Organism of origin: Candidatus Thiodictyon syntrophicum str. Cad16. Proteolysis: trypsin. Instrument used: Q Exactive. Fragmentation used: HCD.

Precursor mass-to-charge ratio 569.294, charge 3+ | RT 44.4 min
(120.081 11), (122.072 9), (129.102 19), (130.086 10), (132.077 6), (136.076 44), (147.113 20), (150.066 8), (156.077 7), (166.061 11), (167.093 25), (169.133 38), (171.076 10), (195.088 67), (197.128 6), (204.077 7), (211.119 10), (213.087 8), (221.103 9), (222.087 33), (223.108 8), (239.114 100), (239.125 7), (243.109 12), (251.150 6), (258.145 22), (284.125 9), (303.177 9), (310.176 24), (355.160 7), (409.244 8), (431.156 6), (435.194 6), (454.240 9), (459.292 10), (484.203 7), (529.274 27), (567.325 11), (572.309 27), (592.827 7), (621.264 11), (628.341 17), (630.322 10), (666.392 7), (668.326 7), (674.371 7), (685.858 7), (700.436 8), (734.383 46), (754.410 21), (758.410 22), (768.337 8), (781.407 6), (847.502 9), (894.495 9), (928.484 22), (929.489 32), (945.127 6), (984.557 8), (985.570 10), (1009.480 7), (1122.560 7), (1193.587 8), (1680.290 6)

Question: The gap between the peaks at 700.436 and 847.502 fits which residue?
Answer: The gap is 147.066, which matches phenylalanine (F), residue mass 147.068.

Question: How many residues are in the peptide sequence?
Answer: 15 residues.

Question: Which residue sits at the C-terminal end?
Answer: K (lysine).

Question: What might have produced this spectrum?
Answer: THPDAAEHFLQLAQK (prob. 0.99)

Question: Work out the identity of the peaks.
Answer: [(120.081, "imm(F)"), (129.102, "y1-H2O"), (130.086, "y1-NH3"), (147.113, "y1"), (211.119, "a2"), (221.103, "b2-H2O"), (239.114, "b2"), (258.145, "y2-NH3"), (284.125, "PDA internal"), (355.160, "PDAA internal"), (459.292, "y4"), (484.203, "PDAAE internal"), (592.827, "y10++"), (621.264, "PDAAEH internal"), (628.341, "y11++"), (685.858, "y12++"), (700.436, "y6"), (734.383, "y13++"), (847.502, "y7"), (984.557, "y8")]

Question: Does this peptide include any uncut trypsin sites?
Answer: No, none.

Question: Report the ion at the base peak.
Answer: That's b2 at m/z 239.114, in other words the first 2 residues (TH), charge 1+.

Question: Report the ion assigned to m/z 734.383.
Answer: At m/z 734.383: y13++, corresponding to the last 13 residues (PDAAEHFLQLAQK), charge 2+.

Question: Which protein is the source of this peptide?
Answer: Pyruvate-flavodoxin oxidoreductase (THSYN_04340, A0A2K8U3Z8), residues 1155 to 1169.